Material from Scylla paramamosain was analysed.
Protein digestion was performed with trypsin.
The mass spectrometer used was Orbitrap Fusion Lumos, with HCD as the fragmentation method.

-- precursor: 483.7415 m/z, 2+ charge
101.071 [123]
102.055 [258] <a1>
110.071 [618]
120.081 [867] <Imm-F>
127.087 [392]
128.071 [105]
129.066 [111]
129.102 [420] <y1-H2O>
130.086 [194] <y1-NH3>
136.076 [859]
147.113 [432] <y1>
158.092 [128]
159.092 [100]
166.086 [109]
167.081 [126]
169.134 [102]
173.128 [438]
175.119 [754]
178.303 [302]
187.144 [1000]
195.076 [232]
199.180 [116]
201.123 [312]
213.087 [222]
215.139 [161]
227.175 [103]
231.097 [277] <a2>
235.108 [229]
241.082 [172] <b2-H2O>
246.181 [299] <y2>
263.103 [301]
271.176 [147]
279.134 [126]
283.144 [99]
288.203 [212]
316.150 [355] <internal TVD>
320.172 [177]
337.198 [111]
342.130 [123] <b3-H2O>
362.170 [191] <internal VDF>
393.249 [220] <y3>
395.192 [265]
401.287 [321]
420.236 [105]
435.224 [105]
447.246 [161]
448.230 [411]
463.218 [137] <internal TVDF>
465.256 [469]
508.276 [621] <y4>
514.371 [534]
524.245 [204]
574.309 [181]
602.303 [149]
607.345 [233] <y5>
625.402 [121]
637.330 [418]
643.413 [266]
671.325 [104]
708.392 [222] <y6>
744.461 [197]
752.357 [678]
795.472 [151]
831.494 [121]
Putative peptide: EETVDFVK (99%)
PTMs: none
Calculated monoisotopic mass: 965.4706 Da
Mass error: -2.2 ppm
Matched intensity: 28%
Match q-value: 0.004